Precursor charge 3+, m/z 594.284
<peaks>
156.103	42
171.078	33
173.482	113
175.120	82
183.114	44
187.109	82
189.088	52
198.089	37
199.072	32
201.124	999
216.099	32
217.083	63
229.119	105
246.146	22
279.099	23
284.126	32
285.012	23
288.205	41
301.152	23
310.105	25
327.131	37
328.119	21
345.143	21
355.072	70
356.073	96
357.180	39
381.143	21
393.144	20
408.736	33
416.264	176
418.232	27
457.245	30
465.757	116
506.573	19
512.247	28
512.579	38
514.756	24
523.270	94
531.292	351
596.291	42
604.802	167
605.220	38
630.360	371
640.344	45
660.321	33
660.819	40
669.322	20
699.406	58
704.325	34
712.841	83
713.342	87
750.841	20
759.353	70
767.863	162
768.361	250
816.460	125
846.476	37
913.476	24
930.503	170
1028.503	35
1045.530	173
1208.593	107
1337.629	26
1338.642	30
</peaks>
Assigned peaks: 175.120 y1 | 288.205 y2 | 416.264 y3 | 531.292 y4 | 630.360 y5 | 816.460 y6 | 408.736 y6^2+ | 930.503 y7 | 465.757 y7^2+ | 1045.530 y8 | 523.270 y8^2+ | 1208.593 y9 | 604.802 y9^2+ | 1337.629 y10 | 669.322 y10^2+ | 712.841 y11^2+ | 229.119 b2 | 357.180 b3 | 913.476 y7-17 | 457.245 y7-17^2+ | 1028.503 y8-17 | 514.756 y8-17^2+ | 596.291 y9-17^2+ | 660.321 y10-18^2+ | 704.325 y11-17^2+ | 767.863 y12-18^2+ | 768.361 y12-17^2+ | 201.124 a2 | 189.088 int(SE-28) | 198.089 int(QS-18) | 199.072 int(SE-18) | 216.099 int(QS) | 217.083 int(SE) | 279.099 int(YD) | 301.152 int(NK[Carboxymethyl]) | 327.131 int(QSE-18) | 345.143 int(QSE) | 393.144 int(YDN) | 660.819 y10-18^2+ M+1 | 713.342 y11^2+ M+1 | 1338.642 y10 M+1
Interpretation: DIQSEYDNK[Carboxymethyl]VDQLR (prob. 75%); alternatively something unlisted (prob. 25%)

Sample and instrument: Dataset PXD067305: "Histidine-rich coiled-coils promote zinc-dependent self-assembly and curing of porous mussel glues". Sample species: Mytilus edulis. The peptides result from digestion with trypsin. Spectra from Orbitrap Fusion.